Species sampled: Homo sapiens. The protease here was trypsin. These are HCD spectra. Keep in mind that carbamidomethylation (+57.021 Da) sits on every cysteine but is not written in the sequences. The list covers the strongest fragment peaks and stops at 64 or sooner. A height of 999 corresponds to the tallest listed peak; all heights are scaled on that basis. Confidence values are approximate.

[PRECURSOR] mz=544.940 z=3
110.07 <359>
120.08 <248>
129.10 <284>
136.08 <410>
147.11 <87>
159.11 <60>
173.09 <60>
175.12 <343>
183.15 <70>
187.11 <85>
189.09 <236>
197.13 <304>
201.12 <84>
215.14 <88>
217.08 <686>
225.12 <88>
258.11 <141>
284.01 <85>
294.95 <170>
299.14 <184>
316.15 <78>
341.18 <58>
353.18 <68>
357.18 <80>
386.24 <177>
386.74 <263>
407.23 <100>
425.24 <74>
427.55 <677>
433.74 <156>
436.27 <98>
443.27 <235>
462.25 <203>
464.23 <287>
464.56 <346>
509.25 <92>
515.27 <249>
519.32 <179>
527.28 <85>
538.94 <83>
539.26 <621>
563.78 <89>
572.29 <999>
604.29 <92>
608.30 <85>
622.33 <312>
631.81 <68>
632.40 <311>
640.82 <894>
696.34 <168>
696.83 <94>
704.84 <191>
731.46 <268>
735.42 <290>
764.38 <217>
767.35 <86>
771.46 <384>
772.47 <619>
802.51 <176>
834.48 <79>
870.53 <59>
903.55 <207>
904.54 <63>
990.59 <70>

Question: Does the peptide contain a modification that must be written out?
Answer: Yes, the peptide is modified: cyclisation to pyroglutamate on the N-terminus.

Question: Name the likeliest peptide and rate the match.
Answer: [-17.0265]-QLQHNYIQMYRR
Posterior probability: 0.99
Could also be: none found

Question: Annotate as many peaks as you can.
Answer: {"y1": 175.12, "y6^2+": 433.74, "y7^2+": 515.27, "y8^2+": 572.29, "y9^2+": 640.82, "y9^3+": 427.55, "y10^2+": 704.84, "b2": 225.12, "b3": 353.18, "b5": 604.29, "b6": 767.35, "y4-17": 608.30, "y8-17^2+": 563.78, "y10-17^2+": 696.34, "a2": 197.13, "precursor-18^3+": 538.94, "precursor-17^3+": 539.26, "imm(H)": 110.07, "imm(Y)": 136.08}